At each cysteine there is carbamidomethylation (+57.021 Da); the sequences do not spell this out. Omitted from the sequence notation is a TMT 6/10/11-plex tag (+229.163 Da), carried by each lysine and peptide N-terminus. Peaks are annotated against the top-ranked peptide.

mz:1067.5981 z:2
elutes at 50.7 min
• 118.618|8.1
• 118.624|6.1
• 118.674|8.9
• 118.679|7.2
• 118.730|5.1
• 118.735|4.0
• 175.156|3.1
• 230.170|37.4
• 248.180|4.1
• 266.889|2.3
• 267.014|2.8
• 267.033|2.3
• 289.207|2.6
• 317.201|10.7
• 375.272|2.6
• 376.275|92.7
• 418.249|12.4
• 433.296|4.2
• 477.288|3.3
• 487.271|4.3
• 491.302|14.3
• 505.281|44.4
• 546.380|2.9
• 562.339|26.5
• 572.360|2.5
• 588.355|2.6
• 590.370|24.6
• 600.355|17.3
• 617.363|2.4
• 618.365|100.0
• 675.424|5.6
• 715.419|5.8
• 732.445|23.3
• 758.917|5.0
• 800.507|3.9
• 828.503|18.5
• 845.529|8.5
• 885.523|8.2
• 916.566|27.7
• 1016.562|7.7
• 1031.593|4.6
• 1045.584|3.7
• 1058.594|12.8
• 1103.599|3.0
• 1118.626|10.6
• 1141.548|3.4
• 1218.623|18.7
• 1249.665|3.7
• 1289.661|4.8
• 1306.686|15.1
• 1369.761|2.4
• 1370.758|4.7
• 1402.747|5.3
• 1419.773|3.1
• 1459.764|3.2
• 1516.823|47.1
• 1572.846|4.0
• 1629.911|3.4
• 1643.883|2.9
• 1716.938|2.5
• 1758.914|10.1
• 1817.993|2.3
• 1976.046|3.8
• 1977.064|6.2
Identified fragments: y1 +K at 376.275, y2 +D at 491.302, y3 +A at 562.339, y4 +I at 675.424, y5 +G at 732.445, y6 +L at 845.529, y7 +A at 916.566, y8 +D at 1031.593, y9 +S at 1118.626, y10 +M at 1249.665, y11 +G at 1306.686, y12 +I at 1419.773, y13 +P at 1516.823, y13^2+ at 758.917, y14 +L at 1629.911, y15 +S at 1716.938, y16 +T at 1817.993, b1 +S at 317.201, b2 +T at 418.249, b3 +S at 505.281, b4 +L at 618.365, b5 +P at 715.419, b6 +I at 828.503, b7 +G at 885.523, b8 +M at 1016.562, b9 +S at 1103.599, b10 +D at 1218.623, b11 +A at 1289.661, b12 +L at 1402.747, b13 +G at 1459.764, b14 +I at 1572.846, b15 +A at 1643.883, b16 +D at 1758.914, b3-H2O at 487.271, b4-H2O at 600.355, a1 at 289.207, a3 at 477.288, a4 at 590.370, a6 at 800.507, p-H2O^2+ at 1058.594, intact tag at 230.170
Proposed peptide: STSLPIGMSDALGIADK (99%)
Precursor error: +2.8 ppm
Share of listed intensity explained: 87%
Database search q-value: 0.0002
Order not fixed by the main ion series: none

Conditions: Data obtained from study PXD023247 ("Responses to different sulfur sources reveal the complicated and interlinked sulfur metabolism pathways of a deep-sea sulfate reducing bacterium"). Sampled organism(s): Oceanidesulfovibrio marinus. Recorded for this sample: run type: fraction series; strain: CS1; material: cells. Enzyme used for proteolysis: trypsin. Acquisition: HCD on Q Exactive Plus.